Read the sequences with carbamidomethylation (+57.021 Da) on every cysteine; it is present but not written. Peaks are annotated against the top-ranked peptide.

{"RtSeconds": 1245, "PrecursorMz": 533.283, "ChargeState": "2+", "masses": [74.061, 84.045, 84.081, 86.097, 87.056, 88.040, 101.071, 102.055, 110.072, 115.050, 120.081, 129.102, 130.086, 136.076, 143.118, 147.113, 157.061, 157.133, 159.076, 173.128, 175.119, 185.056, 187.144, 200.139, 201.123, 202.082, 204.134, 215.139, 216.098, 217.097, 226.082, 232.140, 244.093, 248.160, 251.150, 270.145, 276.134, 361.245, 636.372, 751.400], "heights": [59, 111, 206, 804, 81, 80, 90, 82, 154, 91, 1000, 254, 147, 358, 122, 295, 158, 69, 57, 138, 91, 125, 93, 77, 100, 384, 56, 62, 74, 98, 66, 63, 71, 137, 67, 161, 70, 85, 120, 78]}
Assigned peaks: 147.113 = y1; 248.160 = y2; 361.245 = y3; 636.372 = y5; 751.400 = y6; 202.082 = b2; 129.102 = y1-H2O; 130.086 = y1-NH3; 185.056 = b2-NH3; 187.144 = internal-LT-CO; 215.139 = internal-LT; 276.134 = internal-FQ; 74.061 = Imm-T; 84.045 = Imm-Q-NH3; 84.081 = Imm-K-NH3; 86.097 = Imm-L/I; 87.056 = Imm-N; 88.040 = Imm-D; 101.071 = Imm-Q; 120.081 = Imm-F
What it could be:
- SNLDFQLTK (prob. 0.99)
PTMs: none
Matched intensity: 67%
Bond coverage: 6 of 8
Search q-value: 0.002

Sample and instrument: Proteins were proteolysed with trypsin. Spectra were recorded on Q Exactive using HCD fragmentation.